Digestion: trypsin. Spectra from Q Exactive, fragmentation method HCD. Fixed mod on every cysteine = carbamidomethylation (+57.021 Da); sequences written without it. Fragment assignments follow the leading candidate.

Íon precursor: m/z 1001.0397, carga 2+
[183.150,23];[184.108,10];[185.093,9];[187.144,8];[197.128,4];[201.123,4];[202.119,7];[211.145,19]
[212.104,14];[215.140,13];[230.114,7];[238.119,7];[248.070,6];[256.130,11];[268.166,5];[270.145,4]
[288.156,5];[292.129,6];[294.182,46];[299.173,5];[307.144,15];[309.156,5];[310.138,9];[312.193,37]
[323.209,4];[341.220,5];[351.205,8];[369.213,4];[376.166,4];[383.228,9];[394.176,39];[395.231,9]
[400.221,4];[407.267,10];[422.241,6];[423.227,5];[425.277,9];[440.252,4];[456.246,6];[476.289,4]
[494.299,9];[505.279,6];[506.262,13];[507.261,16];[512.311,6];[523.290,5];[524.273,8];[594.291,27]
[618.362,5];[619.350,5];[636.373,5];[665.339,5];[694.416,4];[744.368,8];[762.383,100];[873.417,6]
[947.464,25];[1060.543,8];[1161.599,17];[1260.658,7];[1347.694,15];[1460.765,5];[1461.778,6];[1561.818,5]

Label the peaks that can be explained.
y_7 762.383, TPL-18 internal 294.182, y_3 394.176, TPL internal 312.193, y_5 594.291, y_9 947.464, PL-28 internal 183.150, PL internal 211.145, y_11 1161.599, y_4 507.261, y_2 307.144, y_13 1347.694, b_2-18 212.104, LT internal 215.140, PAS internal 256.130, b_3-17 310.138, PLTL internal 425.277, y_7-18 744.368, b_5-17 524.273, y_10 1060.543, LT-28 internal 187.144, PAS-18 internal 238.119, b_2 230.114, a_2 202.119, y_12 1260.658, PLTLS internal 512.311, y_8-17 873.417, b_4-18 422.241, SC internal 248.070, y_14 iso1 1461.778, PASIS internal 456.246, b_6-18 636.373, b_4-17 423.227, b_5-18 523.290, y_6 665.339, y_15 1561.818, a_3 299.173, b_3-18 309.156, y_14 1460.765, SVT internal 288.156, PASI internal 369.213, b_4 440.252, SVT-18 internal 270.145, LS internal 201.123, LT-18 internal 197.128, TIGQ internal 400.221, y_3-18 376.166

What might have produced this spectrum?
QTPLTLSVTIGQPASISCK (prob. 0.99)

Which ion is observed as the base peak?
The ion y_7 gives the peak at m/z 762.383; it corresponds to the last 7 residues (PASISCK), charge 1+.

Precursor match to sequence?
The theoretical m/z is 1001.0379, which gives an error of +1.8 ppm.